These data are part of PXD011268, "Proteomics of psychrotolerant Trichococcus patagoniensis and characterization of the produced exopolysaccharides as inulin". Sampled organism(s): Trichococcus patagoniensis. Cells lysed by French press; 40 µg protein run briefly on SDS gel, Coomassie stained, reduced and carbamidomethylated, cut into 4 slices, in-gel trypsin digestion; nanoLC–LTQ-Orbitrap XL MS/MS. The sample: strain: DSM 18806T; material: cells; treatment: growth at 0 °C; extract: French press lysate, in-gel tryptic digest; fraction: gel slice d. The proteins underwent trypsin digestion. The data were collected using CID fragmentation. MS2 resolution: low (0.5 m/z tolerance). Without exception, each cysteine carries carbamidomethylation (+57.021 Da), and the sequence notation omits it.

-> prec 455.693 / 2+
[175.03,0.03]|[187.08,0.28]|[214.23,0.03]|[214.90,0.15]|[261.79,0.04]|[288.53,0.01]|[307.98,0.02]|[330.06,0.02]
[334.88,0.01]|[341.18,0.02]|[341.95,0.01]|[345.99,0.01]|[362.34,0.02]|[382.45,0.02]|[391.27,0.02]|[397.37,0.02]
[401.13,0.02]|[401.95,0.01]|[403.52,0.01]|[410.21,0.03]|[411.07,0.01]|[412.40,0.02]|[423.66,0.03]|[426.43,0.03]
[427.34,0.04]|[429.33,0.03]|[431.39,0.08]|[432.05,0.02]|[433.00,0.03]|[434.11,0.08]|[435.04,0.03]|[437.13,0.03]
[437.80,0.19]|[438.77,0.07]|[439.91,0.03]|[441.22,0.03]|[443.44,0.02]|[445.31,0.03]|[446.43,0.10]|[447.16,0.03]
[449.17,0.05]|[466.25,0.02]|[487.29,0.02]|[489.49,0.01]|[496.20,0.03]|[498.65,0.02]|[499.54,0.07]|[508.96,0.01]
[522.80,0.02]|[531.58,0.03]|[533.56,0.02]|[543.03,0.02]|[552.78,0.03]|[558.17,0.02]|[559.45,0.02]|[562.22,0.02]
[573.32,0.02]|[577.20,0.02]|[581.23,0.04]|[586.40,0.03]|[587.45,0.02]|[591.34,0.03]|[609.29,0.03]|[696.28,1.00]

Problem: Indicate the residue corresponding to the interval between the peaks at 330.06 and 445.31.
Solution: Taking the difference yields 115.25, in agreement with aspartate (D), residue mass 115.03.

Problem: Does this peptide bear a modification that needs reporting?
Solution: No, none to report.

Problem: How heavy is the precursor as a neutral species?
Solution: By the relation M = (m/z − 1.00728) × 2, M is 909.371 Da.

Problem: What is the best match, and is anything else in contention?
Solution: TIDDMCR
Match probability: 0.98
Also possible: none found

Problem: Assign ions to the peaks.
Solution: y1 175.03; a2 187.08; b2 214.90; b3 330.06; b4 445.31; p-H2O++ 446.43; y3-NH3 449.17; y4 581.23; y5 696.28

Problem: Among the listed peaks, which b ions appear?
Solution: b2, b3 and b4.

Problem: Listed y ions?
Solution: y1, y4 and y5.